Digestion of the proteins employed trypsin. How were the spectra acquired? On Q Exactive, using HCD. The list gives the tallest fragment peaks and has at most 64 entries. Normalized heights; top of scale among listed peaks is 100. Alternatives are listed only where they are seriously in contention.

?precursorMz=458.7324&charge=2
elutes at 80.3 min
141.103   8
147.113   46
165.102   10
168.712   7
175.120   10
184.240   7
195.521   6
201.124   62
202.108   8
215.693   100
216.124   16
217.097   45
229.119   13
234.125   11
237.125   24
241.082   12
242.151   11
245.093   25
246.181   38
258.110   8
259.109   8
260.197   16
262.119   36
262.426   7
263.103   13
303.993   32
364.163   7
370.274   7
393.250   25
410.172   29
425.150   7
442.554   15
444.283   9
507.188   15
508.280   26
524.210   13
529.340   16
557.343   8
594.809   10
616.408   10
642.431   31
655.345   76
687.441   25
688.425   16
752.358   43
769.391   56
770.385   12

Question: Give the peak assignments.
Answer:
147.11	y1+ +K
246.18	y2+ +V
393.25	y3+ +F
508.28	y4+ +D
655.35	y5+ +F
769.39	y6+ +N
262.12	b2+ +FN
524.21	b4+ +FD
752.36	y6-NH3+
245.09	b2-NH3+
507.19	b4-NH3+
234.13	a2+
410.17	int FDF

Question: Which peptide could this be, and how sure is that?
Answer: FNFDFVK
Assignment confidence: 0.99
Close rivals: none

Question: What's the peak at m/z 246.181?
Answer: Identity of m/z 246.181: y2+ - the last 2 residues (VK), charge 1+.

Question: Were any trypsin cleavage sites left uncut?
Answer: Missed sites: 0.

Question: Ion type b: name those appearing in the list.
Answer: b2 and b4.